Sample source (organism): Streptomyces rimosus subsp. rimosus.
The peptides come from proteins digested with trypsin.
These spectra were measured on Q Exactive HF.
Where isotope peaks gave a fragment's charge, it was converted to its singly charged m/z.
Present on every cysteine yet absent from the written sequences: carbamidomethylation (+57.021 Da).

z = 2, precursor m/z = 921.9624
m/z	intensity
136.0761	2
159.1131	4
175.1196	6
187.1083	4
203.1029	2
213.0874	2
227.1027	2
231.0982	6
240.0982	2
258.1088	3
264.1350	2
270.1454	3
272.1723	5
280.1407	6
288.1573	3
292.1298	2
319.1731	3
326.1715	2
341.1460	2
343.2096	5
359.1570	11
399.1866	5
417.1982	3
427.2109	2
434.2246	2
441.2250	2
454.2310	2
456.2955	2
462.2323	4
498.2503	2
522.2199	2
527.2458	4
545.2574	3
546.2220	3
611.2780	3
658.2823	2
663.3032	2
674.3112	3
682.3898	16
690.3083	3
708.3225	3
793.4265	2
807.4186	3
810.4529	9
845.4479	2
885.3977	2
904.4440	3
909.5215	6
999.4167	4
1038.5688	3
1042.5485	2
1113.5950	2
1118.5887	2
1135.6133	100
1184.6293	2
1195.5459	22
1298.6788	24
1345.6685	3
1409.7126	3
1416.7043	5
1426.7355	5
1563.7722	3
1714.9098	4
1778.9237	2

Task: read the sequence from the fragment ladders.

The neutral mass of the precursor (m/z 921.9624, 2+) is 1841.910 Da.

Beginning at water plus a proton (19.018), read the y ions from the C-terminus:
y1 175.1196: +156.1018 = R
y2 272.1723: +97.0527 = P
y3 343.2096: +71.0373 = A
y4 456.2955: +113.0859 = L/I
y6 682.3898: +226.0943 = possibly E + P
y7 810.4529: +128.0631 = Q
y8 909.5215: +99.0686 = V
y9 1038.5688: +129.0473 = E
y10 1135.6133: +97.0445 = P
y11 1298.6788: +163.0655 = Y
y12 1426.7355: +128.0567 = Q
MH+ minus the last y ion: 416.18 = an unresolved gap

b series from the N-terminal end, starting value H+ (1.007):
b2 187.1083: +186.1010 = possibly S + V
b3 288.1573: +101.0490 = T
b4 417.1982: +129.0409 = E
b5 545.2574: +128.0592 = Q
b6 708.3225: +163.0651 = Y

These singly charged ions give only part of the sequence: [186.1010]TEQYPEVQ[226.0943]LAPR. L = Leu or Ile.

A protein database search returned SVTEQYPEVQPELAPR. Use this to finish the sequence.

186.1010 Da is SV, whose residues add up to 186.100.
226.0943 Da is PE, whose residues add up to 226.095.
The whole peptide comes to 1841.916 Da, against 1841.910 measured.

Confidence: very high, 99%
Annotated peaks:
mz,ion
1135.6133,y10
1298.6788,y11
682.3898,y6
359.1570,internal TEQ
810.4529,y7
231.0982,internal TE
175.1196,y1
909.5215,y8
1426.7355,y12
272.1723,y2
343.2096,y3
399.1866,b4-H2O
527.2458,b5-H2O
187.1083,b2
159.1131,a2
708.3225,b6
258.1088,internal EQ
288.1573,b3
690.3083,b6-H2O
545.2574,b5
1409.7126,y12-NH3
270.1454,b3-H2O
417.1982,b4
1038.5688,y9
456.2955,y4
1118.5887,y10-NH3
326.1715,internal PEV
454.2310,internal PEVQ
136.0761,imm(Y)
213.0874,internal TE-H2O
341.1460,internal TEQ-H2O
292.1298,internal QY
227.1027,internal PE
522.2199,internal TEQY
240.0982,internal EQ-H2O
203.1029,internal TE-CO
793.4265,y7-NH3
264.1350,internal QY-CO